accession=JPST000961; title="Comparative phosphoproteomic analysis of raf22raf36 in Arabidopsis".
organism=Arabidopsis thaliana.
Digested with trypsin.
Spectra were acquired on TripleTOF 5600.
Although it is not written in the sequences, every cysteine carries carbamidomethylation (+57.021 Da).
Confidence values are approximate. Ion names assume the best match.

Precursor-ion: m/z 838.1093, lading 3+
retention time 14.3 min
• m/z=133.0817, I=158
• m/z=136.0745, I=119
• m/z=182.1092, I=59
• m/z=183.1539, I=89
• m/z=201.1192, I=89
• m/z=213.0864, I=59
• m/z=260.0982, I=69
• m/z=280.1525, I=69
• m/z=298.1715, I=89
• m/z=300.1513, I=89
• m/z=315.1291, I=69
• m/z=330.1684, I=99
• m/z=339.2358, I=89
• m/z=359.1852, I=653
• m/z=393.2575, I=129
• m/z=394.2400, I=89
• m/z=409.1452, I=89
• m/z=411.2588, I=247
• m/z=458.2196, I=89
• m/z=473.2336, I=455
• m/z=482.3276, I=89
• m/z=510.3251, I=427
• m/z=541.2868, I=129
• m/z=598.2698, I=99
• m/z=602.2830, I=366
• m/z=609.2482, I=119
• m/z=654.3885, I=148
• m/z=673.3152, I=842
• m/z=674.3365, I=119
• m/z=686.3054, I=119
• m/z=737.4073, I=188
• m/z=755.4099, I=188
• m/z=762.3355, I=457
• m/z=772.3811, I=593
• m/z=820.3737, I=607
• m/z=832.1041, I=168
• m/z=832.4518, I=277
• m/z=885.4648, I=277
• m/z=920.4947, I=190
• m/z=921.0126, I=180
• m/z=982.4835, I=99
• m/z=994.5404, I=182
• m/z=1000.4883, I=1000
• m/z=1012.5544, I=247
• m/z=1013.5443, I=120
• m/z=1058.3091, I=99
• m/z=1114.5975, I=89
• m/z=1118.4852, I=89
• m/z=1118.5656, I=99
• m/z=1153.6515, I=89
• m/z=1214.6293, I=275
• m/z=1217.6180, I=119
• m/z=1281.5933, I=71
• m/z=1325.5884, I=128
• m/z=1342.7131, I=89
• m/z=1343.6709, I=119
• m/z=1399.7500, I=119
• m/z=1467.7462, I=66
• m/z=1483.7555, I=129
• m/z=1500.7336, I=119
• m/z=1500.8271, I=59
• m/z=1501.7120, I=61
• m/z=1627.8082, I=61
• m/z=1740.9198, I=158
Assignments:
473.2336: y4
602.2830: y5
673.3152: y6
772.3811: y7
885.4648: y8
1000.4883: y9
1214.6293: y11
1500.7336: y14
298.1715: b3
411.2588: b4
510.3251: b5
654.3885: b7
1012.5544: b11
1399.7500: b15
1740.9198: b18
982.4835: y9-H2O
1483.7555: y14-NH3
737.4073: b8-H2O
994.5404: b11-H2O
832.1041: prec-H2O 3+
213.0864: int PD
315.1291: int AEN
458.2196: int QTLD
Top candidate: PISIVGSTGSIGTQTLDIVAENPDK
Conf.: very high
Could also be: n/a
Mods: none; Bond coverage: 13 of 24; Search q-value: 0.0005; Order not fixed by the main ion series: P1-S3, G6-S7, T8-I11, G12-Q14, N22-K25